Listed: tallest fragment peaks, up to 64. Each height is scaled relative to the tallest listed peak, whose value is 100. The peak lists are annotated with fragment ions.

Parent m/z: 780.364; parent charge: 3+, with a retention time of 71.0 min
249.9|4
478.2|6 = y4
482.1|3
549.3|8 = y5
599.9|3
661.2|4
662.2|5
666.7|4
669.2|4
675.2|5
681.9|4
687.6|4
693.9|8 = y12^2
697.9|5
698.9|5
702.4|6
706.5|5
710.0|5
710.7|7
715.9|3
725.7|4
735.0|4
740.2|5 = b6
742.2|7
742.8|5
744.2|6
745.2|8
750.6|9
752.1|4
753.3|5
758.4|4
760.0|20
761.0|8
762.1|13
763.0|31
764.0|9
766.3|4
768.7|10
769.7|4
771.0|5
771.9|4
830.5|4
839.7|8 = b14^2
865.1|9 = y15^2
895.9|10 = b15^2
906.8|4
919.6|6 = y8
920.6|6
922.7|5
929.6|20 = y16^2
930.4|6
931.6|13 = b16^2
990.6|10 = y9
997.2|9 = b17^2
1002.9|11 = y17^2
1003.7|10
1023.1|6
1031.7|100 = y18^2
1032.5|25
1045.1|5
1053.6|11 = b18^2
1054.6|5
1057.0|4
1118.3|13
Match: NYGFEEVNHQMAEQLAMISK
Reliability: 99%
Theoretical neutral mass: 2338.0722 Da
Matched intensity: 41%
Bond coverage: 13 of 19
Precursor neutral mass: 2338.070 Da

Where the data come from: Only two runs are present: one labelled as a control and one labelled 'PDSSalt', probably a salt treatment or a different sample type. Enzyme: trypsin. Fragmented using CID. Fragment tolerance: 0.5 m/z.